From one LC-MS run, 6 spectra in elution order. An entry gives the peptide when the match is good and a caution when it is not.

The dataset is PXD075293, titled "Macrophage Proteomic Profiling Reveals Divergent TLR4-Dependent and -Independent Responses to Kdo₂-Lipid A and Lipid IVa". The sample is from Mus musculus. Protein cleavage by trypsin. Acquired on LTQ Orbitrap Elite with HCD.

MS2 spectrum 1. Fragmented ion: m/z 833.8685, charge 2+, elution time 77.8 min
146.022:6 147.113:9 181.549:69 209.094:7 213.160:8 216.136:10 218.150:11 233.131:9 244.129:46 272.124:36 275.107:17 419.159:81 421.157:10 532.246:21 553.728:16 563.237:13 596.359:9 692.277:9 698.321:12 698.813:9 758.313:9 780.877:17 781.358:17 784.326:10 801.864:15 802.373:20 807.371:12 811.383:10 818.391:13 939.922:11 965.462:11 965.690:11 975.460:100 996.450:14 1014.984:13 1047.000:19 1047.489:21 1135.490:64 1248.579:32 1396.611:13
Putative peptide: (cam)-DVM(ox)IC(cam)PDTSLEDAK [30%] or D(cam)VM(ox)IC(cam)PDTSLEDAK [10%]
The fragments leave the site open.
What each peak is for the first candidate: 975.460 y9, 419.159 b3, 1135.490 y10, 244.129 a2, 272.124 b2, 1248.579 y11, 532.246 b4, 801.864 prec-CH4SO 2+, 218.150 y2, 421.157 internal M(ox)IC(cam), 692.277 b5, 147.113 y1

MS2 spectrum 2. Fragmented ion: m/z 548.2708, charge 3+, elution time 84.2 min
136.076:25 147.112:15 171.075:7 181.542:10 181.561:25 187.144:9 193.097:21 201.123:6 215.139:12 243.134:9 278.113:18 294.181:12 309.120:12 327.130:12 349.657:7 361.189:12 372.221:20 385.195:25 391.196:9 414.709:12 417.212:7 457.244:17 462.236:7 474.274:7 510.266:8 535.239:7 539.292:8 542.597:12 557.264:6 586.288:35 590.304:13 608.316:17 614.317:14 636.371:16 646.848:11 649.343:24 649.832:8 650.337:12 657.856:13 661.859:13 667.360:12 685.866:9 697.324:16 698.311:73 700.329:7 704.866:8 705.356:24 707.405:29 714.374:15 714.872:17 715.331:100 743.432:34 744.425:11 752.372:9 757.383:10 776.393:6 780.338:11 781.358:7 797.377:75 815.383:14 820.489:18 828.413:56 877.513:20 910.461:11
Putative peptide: ESQAK(cam)DVIEEYFK [45%] or ESQAKD(cam)VIEEYFK [25%]
The fragments leave the site open.
What each peak is for the first candidate: 715.331 y5, 797.377 b7-H2O, 698.311 b6-H2O, 828.413 y6, 586.288 y4, 136.076 Y immonium, 705.356 y11-NH3 2+, 457.244 y3, 697.324 y5-H2O, 147.112 y1, 614.317 y9 2+, 815.383 b7, 542.597 prec-NH3 3+, 215.139 internal IE-CO, 414.709 y6 2+, 294.181 y2, 650.337 y10 2+ M+1, 327.130 b3-H2O, 910.461 b8-H2O, 757.383 y12 2+, 243.134 internal IE, 649.832 y10 2+, 704.866 y11-H2O 2+, 349.657 b6-H2O 2+, 535.239 internal IEEY

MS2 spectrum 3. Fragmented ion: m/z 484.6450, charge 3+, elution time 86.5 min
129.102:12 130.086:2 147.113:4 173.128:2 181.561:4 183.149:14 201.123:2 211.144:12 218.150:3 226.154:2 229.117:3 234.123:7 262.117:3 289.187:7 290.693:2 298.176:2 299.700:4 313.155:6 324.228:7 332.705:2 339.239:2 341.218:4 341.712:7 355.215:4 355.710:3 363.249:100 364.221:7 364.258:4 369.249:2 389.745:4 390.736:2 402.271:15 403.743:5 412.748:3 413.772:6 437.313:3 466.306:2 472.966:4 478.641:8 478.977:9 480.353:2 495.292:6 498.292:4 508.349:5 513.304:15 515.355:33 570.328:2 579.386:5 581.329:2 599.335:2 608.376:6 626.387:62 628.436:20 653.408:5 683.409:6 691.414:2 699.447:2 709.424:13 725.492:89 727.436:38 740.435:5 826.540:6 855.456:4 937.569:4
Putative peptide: KPLSSLTPLILAAK [98%]
Error: +0.6 ppm
Share of listed intensity explained: 86%
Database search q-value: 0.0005
Residues the ladder does not order: K1-P2
What each peak is: 363.249 y7 2+, 725.492 y7, 626.387 b6, 727.436 b7, 515.355 y5, 628.436 y6, 513.304 b5, 402.271 y4, 183.149 internal PL-CO, 709.424 b7-H2O, 211.144 internal PL, 129.102 y1-H2O, 478.977 prec-H2O 3+ M+1, 478.641 prec-H2O 3+, 364.221 b7 2+, 289.187 y3, 324.228 internal PLI, 413.772 y8 2+, 608.376 b6-H2O, 826.540 y8, 495.292 b5-H2O, 579.386 internal PLILAA, 508.349 internal PLILA, 403.743 b8-H2O 2+, 653.408 b13 2+, 147.113 y1, 355.215 b7-H2O 2+, 498.292 internal PLSSL, 937.569 b9, 437.313 internal PLIL, 218.150 y2, 355.710 b7-NH3 2+, 412.748 b8 2+, 201.123 y2-NH3, 369.249 internal ILAA, 130.086 y1-NH3, 339.239 b3, 298.176 internal PLS, 226.154 b2

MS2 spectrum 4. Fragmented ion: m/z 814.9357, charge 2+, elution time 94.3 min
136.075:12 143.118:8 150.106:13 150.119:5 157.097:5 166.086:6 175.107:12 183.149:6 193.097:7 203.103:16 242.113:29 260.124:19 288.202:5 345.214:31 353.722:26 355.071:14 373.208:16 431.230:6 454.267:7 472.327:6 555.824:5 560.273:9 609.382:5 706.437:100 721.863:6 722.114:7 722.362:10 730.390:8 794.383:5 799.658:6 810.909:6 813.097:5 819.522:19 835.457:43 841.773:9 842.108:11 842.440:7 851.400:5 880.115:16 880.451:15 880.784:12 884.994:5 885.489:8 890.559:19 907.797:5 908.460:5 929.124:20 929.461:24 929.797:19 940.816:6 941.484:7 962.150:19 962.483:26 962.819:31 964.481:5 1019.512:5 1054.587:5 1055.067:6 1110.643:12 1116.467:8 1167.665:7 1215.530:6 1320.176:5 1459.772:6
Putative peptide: no reliable match

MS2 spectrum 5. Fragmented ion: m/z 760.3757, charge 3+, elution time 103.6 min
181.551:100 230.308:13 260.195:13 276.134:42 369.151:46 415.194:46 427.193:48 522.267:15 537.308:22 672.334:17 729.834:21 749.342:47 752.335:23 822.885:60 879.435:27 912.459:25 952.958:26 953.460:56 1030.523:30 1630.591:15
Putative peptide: FGAVFLWDTGSSVGEITGH(cam)NK [25%] or FGAVFLWDTGSSVGE(cam)ITGHNK [10%]
The fragments leave the site open.
What each peak is for the first candidate: 822.885 y15 2+, 953.460 y17 2+ M+1, 415.194 internal LWD, 276.134 b3, 879.435 y16 2+, 952.958 y17 2+, 912.459 y8, 729.834 y14 2+, 672.334 y13 2+, 522.267 b5

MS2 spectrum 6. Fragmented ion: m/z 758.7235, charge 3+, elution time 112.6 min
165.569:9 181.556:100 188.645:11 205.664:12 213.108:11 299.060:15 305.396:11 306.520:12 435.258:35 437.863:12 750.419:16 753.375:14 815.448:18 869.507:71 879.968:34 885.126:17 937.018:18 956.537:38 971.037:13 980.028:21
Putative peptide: EGESLEDLM(ox)K(cam)LSPEELLLR [25%] or EGESLED(cam)LM(ox)KLSPEELLLR [10%]
The fragments leave the site open.
What each peak is for the first candidate: 869.507 y7, 956.537 y8, 435.258 y7 2+, 879.968 y14 2+, 980.028 y16 2+, 815.448 y13 2+